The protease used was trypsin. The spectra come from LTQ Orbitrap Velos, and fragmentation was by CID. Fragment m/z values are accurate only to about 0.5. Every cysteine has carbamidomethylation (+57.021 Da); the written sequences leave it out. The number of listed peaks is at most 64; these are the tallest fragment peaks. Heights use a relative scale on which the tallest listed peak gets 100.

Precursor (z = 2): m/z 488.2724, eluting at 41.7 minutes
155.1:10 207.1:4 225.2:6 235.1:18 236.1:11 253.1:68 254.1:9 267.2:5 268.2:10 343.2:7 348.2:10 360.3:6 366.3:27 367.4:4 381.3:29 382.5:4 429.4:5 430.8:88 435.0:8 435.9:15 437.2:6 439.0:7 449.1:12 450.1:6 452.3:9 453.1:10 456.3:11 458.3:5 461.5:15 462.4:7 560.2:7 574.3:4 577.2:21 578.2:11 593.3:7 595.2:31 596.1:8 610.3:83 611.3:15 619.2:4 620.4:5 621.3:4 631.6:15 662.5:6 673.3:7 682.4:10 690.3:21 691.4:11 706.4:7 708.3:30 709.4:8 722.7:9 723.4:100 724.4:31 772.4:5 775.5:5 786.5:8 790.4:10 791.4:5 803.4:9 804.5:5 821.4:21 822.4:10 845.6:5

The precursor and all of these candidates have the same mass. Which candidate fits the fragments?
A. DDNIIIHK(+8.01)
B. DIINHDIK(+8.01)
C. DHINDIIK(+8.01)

Option C.

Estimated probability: 99%
Peak assignments: y1 at 155.1; a2 at 225.2; b2-H2O at 235.1; b2 at 253.1; y2 at 268.2; b3-H2O at 348.2; b3 at 366.3; b3 isotope at 367.4; y3 at 381.3; y3 isotope at 382.5; y7++ at 430.8; a4 at 452.3; b5-H2O at 577.2; y5-NH3 at 593.3; b5 at 595.2; b5 isotope at 596.1; y5 at 610.3; y5 isotope at 611.3; b6-H2O at 690.3; b6-H2O isotope at 691.4; y6-NH3 at 706.4; b6 at 708.3; b6 isotope at 709.4; y6 at 723.4; y6 isotope at 724.4; b7-H2O at 803.4; b7 at 821.4; b7 isotope at 822.4